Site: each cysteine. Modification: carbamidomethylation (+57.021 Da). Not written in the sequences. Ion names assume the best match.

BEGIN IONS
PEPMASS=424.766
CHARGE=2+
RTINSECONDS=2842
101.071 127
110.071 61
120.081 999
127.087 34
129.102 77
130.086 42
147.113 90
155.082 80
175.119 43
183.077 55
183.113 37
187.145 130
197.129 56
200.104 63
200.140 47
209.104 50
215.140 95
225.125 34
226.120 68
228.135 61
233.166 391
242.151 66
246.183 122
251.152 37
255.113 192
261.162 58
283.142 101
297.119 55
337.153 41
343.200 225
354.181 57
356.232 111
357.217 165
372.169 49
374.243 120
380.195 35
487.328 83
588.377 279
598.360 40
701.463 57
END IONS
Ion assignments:
147.11: y1
246.18: y2
374.24: y3
487.33: y4
588.38: y5
701.46: y6
261.16: b2
129.10: y1-H2O
130.09: y1-NH3
356.23: y3-H2O
357.22: y3-NH3
233.17: a2
187.15: int. LT-CO
197.13: int. LT-H2O
200.14: int. QV-CO
215.14: int. LT
228.14: int. QV
242.15: int. IQ
343.20: int. TIQ
101.07: Imm-Q
120.08: Imm-F
Match: FLTIQVK
Estimated confidence: very high
PTMs: none
Chemical formula: C41H69N9O10
Monoisotopic mass: 847.5167 Da
Bond coverage: 6 of 6
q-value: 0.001
Precursor neutral mass: 847.517 Da

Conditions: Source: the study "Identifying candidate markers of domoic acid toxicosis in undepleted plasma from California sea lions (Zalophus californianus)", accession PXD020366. The sample analysed here came from Zalophus californianus. Re-analysis of undepleted plasma from California sea lions with or without chronic domoic acid toxicosis, to find candidate protein markers of the disease. 31 plasma samples (14 with toxicosis, 17 without) were analysed in randomized order by label-free shotgun proteomics, with a pooled sample as technical replicate. Sample details: material: plasma, undepleted. Digest: trypsin. Instrument used: Orbitrap Fusion Lumos.